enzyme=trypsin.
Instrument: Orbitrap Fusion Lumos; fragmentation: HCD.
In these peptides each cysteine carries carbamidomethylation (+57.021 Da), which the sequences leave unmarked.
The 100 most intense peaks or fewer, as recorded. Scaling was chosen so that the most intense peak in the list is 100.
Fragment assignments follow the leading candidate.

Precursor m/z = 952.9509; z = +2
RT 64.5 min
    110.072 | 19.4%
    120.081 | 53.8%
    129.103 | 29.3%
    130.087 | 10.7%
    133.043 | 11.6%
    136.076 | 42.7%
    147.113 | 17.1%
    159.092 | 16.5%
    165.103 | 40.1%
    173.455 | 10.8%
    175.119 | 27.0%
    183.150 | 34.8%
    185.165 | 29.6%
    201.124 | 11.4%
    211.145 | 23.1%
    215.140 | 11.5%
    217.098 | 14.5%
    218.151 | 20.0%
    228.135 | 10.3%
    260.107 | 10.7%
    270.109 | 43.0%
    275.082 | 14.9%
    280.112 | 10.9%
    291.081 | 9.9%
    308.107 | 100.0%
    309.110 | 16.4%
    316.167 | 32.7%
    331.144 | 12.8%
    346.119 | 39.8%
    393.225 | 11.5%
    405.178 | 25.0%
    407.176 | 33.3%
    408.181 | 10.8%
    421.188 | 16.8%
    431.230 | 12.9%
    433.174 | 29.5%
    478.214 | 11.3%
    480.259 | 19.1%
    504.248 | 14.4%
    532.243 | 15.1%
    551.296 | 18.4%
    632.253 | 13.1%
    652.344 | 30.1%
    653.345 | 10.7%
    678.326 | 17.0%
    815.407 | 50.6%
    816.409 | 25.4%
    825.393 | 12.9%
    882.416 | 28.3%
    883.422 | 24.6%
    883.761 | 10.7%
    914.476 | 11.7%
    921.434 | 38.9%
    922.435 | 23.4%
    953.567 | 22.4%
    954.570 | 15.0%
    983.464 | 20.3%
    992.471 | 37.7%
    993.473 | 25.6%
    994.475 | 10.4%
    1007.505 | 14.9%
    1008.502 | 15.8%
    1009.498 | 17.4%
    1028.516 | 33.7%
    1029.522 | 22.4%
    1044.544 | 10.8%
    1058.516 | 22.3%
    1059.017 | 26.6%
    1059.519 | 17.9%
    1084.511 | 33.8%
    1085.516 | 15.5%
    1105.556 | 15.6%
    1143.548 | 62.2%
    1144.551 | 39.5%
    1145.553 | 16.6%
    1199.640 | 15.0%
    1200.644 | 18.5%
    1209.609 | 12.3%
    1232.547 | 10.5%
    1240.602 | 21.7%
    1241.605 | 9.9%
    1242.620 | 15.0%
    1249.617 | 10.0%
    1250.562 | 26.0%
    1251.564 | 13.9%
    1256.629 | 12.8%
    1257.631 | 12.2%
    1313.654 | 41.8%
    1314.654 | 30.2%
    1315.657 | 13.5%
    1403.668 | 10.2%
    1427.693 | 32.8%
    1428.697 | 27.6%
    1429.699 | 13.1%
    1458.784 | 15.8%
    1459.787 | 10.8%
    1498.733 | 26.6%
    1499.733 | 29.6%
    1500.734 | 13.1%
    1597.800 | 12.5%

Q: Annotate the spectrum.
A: 175.119 -> y1; 393.225 -> y3; 480.259 -> y4; 551.296 -> y5; 652.344 -> y6; 815.407 -> y7; 914.476 -> y8; 1028.516 -> y9; 1143.548 -> y10; 1256.629 -> y11; 1313.654 -> y12; 1427.693 -> y13; 1498.733 -> y14; 1597.800 -> y15; 308.107 -> b2; 407.176 -> b3; 478.214 -> b4; 632.253 -> b6-NH3; 280.112 -> a2; 331.144 -> internal CVA; 120.081 -> immonium F; 133.043 -> immonium C(cam); 136.076 -> immonium Y; 309.110 -> b2 M+1; 408.181 -> b3 M+1; 653.345 -> y6 M+1; 816.409 -> y7 M+1; 1029.522 -> y9 M+1; 1144.551 -> y10 M+1; 1145.553 -> y10 M+2; 1257.631 -> y11 M+1; 1314.654 -> y12 M+1; 1315.657 -> y12 M+2; 1428.697 -> y13 M+1; 1429.699 -> y13 M+2; 1499.733 -> y14 M+1; 1500.734 -> y14 M+2

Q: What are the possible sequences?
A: FCVANGIDNVYTASAFR
Match confidence: 99%
Other contenders: none found